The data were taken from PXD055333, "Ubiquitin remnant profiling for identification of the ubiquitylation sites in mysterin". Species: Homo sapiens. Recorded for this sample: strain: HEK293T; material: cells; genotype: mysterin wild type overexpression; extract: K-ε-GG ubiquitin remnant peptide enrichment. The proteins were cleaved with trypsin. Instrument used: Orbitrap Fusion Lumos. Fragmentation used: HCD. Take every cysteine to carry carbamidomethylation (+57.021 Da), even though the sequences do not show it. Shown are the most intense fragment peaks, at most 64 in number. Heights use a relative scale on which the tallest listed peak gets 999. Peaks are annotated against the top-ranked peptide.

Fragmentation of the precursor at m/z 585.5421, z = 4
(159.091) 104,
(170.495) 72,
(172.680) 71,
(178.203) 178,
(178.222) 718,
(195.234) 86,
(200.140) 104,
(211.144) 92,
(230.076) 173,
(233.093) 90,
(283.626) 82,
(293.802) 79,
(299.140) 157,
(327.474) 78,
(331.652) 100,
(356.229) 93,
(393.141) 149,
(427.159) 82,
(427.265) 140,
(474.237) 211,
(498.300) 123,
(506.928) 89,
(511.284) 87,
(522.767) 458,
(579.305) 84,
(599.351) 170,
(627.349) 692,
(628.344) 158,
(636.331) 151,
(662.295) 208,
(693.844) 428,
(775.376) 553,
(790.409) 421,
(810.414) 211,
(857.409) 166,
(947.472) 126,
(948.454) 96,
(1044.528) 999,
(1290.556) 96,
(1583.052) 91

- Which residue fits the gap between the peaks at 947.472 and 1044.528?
  Here the gap is 97.056, a match for proline (P) with its residue mass of 97.053.

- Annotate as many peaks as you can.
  {"y(6)": 810.41, "y(7)": 947.47, "y(7)^2": 474.24, "y(8)": 1044.53, "y(8)^2": 522.77, "y(9)^2": 579.31, "y(10)^2": 636.33, "y(11)^2": 693.84, "y(12)^2": 775.38, "b(2)": 356.23, "b(3)": 427.27, "b(4)": 498.30, "b(5)": 627.35, "b(6)": 790.41, "a(5)": 599.35, "LP internal": 211.14, "DN internal": 230.08, "YDN internal": 393.14, "Imm-W": 159.09}

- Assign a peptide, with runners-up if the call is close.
  1) K(+114.04)IAAEYYDNLPHYNSWIK (prob. 99%)

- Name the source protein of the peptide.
  Sphingolipid delta(4)-desaturase DES1 (DEGS1, O15121), residues 278 to 295.